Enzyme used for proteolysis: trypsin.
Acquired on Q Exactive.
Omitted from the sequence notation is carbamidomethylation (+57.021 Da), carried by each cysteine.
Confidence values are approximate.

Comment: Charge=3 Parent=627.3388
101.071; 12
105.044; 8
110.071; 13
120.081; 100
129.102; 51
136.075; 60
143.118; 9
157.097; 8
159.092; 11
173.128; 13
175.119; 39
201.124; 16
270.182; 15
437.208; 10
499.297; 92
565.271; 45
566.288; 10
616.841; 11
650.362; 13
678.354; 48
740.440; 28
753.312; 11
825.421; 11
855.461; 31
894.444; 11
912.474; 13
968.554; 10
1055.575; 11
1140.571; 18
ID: HEGLQIFSIDIQPGGIR
Estimated confidence: 99%
Calculated mass: 1878.9952 Da | Residues the ladder does not order: H1-L4, I11-Q12, P13-I16
Peak labels: 101.071 Q immonium; 110.071 H immonium; 120.081 F immonium; 173.128 int. SI-CO; 175.119 y1; 201.124 int. SI; 437.208 b4; 499.297 y5; 565.271 b5; 650.362 a6; 678.354 b6; 740.440 y7; 825.421 b7; 855.461 y8; 894.444 b8-H2O; 912.474 b8; 968.554 y9; 1055.575 y10; 1140.571 b10